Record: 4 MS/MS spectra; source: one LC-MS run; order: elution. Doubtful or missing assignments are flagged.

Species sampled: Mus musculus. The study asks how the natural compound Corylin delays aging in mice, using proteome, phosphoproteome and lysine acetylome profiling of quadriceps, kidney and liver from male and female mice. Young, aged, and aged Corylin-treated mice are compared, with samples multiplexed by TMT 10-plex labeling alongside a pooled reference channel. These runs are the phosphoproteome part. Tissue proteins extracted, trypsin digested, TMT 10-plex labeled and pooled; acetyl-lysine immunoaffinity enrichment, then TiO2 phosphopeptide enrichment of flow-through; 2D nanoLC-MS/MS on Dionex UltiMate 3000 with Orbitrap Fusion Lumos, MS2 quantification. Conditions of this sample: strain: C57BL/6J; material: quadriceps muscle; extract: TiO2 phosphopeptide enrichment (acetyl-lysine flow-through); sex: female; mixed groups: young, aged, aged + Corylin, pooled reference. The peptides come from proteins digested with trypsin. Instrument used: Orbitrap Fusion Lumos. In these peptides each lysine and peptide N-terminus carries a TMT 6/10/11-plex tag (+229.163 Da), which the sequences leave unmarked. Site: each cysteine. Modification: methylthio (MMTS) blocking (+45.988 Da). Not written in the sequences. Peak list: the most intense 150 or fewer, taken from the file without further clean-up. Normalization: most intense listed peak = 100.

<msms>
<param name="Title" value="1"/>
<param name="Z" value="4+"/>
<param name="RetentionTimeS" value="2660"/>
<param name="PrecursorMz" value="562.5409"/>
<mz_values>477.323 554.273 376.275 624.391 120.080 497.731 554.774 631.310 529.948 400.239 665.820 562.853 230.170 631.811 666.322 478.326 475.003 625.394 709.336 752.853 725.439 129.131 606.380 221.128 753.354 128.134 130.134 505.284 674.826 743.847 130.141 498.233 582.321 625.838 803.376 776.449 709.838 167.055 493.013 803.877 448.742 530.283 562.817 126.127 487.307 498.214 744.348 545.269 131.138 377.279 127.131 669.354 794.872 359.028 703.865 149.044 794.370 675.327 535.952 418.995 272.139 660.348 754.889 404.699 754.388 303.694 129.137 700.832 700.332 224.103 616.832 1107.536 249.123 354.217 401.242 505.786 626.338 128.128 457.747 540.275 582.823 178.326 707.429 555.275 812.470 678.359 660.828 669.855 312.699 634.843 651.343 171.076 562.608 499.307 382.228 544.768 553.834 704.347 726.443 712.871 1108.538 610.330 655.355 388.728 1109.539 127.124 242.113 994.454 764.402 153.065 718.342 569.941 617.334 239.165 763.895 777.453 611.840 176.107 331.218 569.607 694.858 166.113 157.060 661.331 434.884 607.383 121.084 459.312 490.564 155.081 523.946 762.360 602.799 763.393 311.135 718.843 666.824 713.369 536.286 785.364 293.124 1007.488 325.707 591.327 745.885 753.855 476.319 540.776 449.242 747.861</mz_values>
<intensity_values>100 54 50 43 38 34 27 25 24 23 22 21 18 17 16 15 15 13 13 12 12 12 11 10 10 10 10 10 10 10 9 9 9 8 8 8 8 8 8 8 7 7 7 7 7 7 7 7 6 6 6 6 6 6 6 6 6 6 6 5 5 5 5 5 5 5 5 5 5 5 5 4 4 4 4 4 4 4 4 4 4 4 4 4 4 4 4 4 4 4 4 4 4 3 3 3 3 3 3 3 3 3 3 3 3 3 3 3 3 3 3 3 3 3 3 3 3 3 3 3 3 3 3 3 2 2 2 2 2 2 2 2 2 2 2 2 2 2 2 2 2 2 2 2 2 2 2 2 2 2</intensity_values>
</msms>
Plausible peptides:
#1 TS(ph)PGRADLPGSSSTFTK (confidence 0.98)
Assigned peaks: 120.08 Imm-F, 121.08 Imm-F iso1, 126.13 reporter ion, 127.12 reporter ion, 127.13 reporter ion, 128.13 reporter ion, 128.13 reporter ion, 129.13 reporter ion, 129.14 reporter ion, 130.13 reporter ion, 130.14 reporter ion, 131.14 reporter ion, 155.08 internal-PG, 221.13 internal-TF-CO, 224.10 internal-PGS-H2O, 230.17 whole tag, 239.17 y2^2, 242.11 internal-PGS, 249.12 internal-TF, 303.69 y3-H2O^2, 312.70 y3^2, 331.22 b1, 354.22 y4-H2O^2, 376.28 y1, 377.28 y1 iso1, 400.24 b2-H3PO4, 401.24 b2-H3PO4 iso1, 404.70 b5^2, 448.74 b7-H3PO4^2, 449.24 b7-H3PO4^2 iso1, 459.31 y2-H2O, 477.32 y2, 478.33 y2 iso1, 497.73 b7^2, 498.21 b2, 498.23 b7^2 iso1, 505.28 b8-H3PO4^2, 505.79 b8-H3PO4^2 iso1, 545.27 b8-H2O^2, 554.27 b8^2, 554.77 b8^2 iso1, 555.28 b8^2 iso2, 582.32 b10-H3PO4^2, 582.82 b10-H3PO4^2 iso1, 602.80 b9^2, 606.38 y3-H2O, 607.38 y3-H2O iso1, 610.33 internal-PGRADL, 624.39 y3, 625.39 y3 iso1, 625.84 b11-H3PO4^2, 626.34 b11-H3PO4^2 iso1, 631.31 b10^2, 631.81 b10^2 iso1, 665.82 b11-H2O^2, 666.32 b11-H2O^2 iso1, 666.82 b11-H2O^2 iso2, 669.35 b12-H3PO4^2, 669.86 b12-H3PO4^2 iso1, 674.83 b11^2, 675.33 b11^2 iso1, 707.43 y4-H2O, 709.34 b12-H2O^2, 709.84 b12-H2O^2 iso1, 712.87 b13-H3PO4^2, 713.37 b13-H3PO4^2 iso1, 718.34 b12^2, 718.84 b12^2 iso1, 725.44 y4, 726.44 y4 iso1, 752.85 b13-H2O^2, 753.35 b13-H2O^2 iso1, 753.86 b13-H2O^2 iso2, 763.39 b14-H3PO4^2, 763.90 b14-H3PO4^2 iso1, 764.40 b14-H3PO4^2 iso2, 803.38 b14-H2O^2, 803.88 b14-H2O^2 iso1, 812.47 y5, 994.45 b7, 1107.54 b8, 1108.54 b8 iso1, 1109.54 b8 iso2

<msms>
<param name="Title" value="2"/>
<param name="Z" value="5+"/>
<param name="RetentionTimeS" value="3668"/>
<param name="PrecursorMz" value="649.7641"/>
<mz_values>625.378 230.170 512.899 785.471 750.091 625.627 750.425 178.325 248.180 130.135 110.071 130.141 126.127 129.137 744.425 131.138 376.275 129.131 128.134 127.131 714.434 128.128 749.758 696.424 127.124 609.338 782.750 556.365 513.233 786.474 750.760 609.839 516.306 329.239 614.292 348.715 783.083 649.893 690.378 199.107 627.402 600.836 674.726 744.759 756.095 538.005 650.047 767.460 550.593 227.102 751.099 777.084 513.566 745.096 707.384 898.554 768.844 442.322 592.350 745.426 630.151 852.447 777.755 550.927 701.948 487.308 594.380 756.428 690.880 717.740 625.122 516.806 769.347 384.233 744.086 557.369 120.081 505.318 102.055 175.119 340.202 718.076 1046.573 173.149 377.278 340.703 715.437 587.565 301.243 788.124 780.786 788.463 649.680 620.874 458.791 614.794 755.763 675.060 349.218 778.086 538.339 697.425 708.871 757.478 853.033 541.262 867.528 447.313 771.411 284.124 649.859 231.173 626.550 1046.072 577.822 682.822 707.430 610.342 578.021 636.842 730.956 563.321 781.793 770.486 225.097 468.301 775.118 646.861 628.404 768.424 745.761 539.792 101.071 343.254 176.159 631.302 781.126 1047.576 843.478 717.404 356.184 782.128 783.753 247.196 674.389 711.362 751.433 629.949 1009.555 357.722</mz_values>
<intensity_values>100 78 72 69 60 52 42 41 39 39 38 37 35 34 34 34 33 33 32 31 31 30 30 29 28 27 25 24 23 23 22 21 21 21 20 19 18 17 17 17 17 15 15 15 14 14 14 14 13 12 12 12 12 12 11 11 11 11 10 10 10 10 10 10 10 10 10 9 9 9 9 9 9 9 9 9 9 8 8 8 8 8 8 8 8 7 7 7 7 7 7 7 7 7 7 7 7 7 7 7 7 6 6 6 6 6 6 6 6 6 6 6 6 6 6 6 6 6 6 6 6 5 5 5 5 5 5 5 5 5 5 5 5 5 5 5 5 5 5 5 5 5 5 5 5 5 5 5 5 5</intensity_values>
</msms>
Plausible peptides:
#1 VLNASAIPEGQY(ph)IDSKKASEK (confidence 0.60)
#2 VLNASAIPEGQYIDS(ph)KKASEK (confidence 0.35)
Positional isomers that this scan does not fully resolve.
Assigned peaks under the best match: 101.07 Imm-Q, 102.06 Imm-E, 126.13 reporter ion, 127.12 reporter ion, 127.13 reporter ion, 128.13 reporter ion, 128.13 reporter ion, 129.13 reporter ion, 129.14 reporter ion, 130.14 reporter ion, 130.14 reporter ion, 131.14 reporter ion, 230.17 whole tag, 231.17 whole tag iso1, 301.24 a1, 329.24 b1, 376.28 y1, 377.28 y1 iso1, 442.32 b2, 487.31 y2-H2O, 505.32 y2, 556.37 b3, 557.37 b3 iso1, 592.35 y3, 627.40 b4, 628.40 b4 iso1, 696.42 b5-H2O, 697.43 b5-H2O iso1, 714.43 b5, 715.44 b5 iso1, 757.48 a6, 767.46 b6-H2O, 785.47 b6, 786.47 b6 iso1, 898.55 b7

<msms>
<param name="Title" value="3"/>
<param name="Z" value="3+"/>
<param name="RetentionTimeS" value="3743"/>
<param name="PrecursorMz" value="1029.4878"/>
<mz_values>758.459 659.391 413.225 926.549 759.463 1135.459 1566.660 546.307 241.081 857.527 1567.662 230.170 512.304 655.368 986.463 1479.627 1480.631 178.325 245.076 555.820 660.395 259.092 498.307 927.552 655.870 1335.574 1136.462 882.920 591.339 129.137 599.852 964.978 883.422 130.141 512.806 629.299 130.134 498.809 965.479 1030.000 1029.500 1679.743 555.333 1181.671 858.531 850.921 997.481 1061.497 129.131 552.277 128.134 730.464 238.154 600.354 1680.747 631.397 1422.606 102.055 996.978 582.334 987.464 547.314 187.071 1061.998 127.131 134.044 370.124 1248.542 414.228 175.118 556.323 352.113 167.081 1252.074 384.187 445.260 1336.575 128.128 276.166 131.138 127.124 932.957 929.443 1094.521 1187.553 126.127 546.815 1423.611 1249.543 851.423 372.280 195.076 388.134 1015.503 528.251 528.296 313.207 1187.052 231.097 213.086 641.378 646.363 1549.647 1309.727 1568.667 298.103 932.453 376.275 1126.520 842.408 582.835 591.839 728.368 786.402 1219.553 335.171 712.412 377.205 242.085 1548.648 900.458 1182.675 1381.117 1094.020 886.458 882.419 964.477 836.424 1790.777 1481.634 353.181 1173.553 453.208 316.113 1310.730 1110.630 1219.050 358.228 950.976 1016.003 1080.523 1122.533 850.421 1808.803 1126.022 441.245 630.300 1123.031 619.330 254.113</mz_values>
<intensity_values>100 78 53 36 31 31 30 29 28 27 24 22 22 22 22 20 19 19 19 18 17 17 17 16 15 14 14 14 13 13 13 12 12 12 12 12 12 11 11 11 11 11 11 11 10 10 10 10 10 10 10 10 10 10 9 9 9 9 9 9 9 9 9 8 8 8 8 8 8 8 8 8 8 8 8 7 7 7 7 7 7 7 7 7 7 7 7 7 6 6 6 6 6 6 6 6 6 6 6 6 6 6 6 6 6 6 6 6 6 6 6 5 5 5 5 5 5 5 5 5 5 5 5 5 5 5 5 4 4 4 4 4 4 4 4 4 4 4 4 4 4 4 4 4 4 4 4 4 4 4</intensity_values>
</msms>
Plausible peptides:
#1 GASTLVVS(ph)PSAQLSGSSLCGSNVTDHTR (confidence 0.95)
Assigned peaks: 126.13 reporter ion, 127.12 reporter ion, 127.13 reporter ion, 128.13 reporter ion, 128.13 reporter ion, 129.13 reporter ion, 129.14 reporter ion, 130.13 reporter ion, 130.14 reporter ion, 131.14 reporter ion, 175.12 y1, 230.17 whole tag, 276.17 y2, 358.23 b2, 384.19 internal-PSAQ, 413.23 y3, 414.23 y3 iso1, 445.26 b3, 453.21 internal-VTDH, 528.25 y4, 528.30 b4-H2O, 546.31 b4, 547.31 b4 iso1, 629.30 y5, 630.30 y5 iso1, 631.40 a5, 641.38 b5-H2O, 659.39 b5, 660.40 b5 iso1, 728.37 y6, 730.46 a6, 758.46 b6, 759.46 b6 iso1, 842.41 y7, 857.53 b7, 858.53 b7 iso1, 926.55 b8-H3PO4, 927.55 b8-H3PO4 iso1, 929.44 y8, 986.46 y9, 987.46 y9 iso1, 1110.63 b10-H3PO4, 1135.46 y10, 1136.46 y10 iso1, 1181.67 b11-H3PO4, 1182.68 b11-H3PO4 iso1, 1248.54 y11, 1249.54 y11 iso1, 1309.73 b12-H3PO4, 1310.73 b12-H3PO4 iso1, 1335.57 y12, 1336.58 y12 iso1, 1422.61 y13, 1423.61 y13 iso1, 1479.63 y14, 1480.63 y14 iso1, 1481.63 y14 iso2, 1548.65 y15-H2O, 1549.65 y15-NH3, 1566.66 y15, 1567.66 y15 iso1, 1568.67 y15 iso2, 1679.74 y16, 1680.75 y16 iso1, 1790.78 y17-NH3

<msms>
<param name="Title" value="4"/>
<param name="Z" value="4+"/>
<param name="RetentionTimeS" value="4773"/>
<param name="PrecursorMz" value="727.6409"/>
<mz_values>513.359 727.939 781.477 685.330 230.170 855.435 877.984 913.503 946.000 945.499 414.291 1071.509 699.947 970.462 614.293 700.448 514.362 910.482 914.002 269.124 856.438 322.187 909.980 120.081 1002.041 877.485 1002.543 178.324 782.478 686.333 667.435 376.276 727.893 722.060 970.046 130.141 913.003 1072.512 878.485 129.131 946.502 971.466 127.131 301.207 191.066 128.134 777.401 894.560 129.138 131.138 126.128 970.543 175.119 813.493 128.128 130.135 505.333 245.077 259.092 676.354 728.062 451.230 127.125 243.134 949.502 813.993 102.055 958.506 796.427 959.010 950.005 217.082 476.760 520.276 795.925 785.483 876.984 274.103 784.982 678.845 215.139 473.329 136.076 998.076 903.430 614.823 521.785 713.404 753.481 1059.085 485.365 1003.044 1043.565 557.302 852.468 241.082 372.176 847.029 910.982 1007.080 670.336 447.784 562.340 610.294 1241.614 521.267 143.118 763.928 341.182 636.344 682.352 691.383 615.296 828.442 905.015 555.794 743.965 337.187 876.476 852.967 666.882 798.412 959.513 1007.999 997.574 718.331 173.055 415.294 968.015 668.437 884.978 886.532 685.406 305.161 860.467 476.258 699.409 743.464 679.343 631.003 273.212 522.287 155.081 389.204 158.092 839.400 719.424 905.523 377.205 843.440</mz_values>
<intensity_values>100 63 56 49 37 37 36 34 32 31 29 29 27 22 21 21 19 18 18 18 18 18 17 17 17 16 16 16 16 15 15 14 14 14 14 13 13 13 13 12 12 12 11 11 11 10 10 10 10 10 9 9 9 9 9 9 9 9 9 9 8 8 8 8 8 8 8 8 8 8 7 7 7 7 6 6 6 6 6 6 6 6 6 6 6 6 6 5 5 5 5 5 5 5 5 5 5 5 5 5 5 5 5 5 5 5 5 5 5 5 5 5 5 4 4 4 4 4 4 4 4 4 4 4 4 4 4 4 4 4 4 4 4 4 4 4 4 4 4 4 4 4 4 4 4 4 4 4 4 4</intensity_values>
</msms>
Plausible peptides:
#1 ALVPGNIFKST(ph)GLTDGIAYEFR (confidence 0.70)
#2 ALVPGNIFKS(ph)TGLTDGIAYEFR (confidence 0.30)
Positional isomers that this scan does not fully resolve.
Assigned peaks under the best match: 102.06 Imm-E, 120.08 Imm-F, 126.13 reporter ion, 127.13 reporter ion, 127.13 reporter ion, 128.13 reporter ion, 128.13 reporter ion, 129.13 reporter ion, 129.14 reporter ion, 130.14 reporter ion, 130.14 reporter ion, 131.14 reporter ion, 136.08 Imm-Y, 155.08 internal-PG, 158.09 y1-NH3, 173.06 internal-DG, 175.12 y1, 215.14 internal-LT, 217.08 internal-TD, 230.17 whole tag, 269.12 internal-PGN, 273.21 a1, 274.10 internal-TDG, 301.21 b1, 305.16 y2-NH3, 322.19 y2, 414.29 b2, 415.29 b2 iso1, 451.23 y3, 485.37 a3, 505.33 internal-FK, 513.36 b3, 514.36 b3 iso1, 614.29 y4, 615.30 y4 iso1, 667.44 b5, 668.44 b5 iso1, 685.33 y5, 686.33 y5 iso1, 699.95 b9^2, 700.45 b9^2 iso1, 743.46 b10^2, 743.97 b10^2 iso1, 753.48 a6, 781.48 b6, 782.48 b6 iso1, 784.98 b11-H3PO4^2, 785.48 b11-H3PO4^2 iso1, 798.41 y6, 813.49 b12-H3PO4^2, 813.99 b12-H3PO4^2 iso1, 855.44 y7, 856.44 y7 iso1, 884.98 y14-H3PO4^2, 886.53 internal-PGNIFK, 894.56 b7, 958.51 y15-H3PO4^2, 959.01 y15-H3PO4^2 iso1, 959.51 y15-H3PO4^2 iso2, 970.46 y8, 971.47 y8 iso1, 1071.51 y9, 1072.51 y9 iso1, 1241.61 y11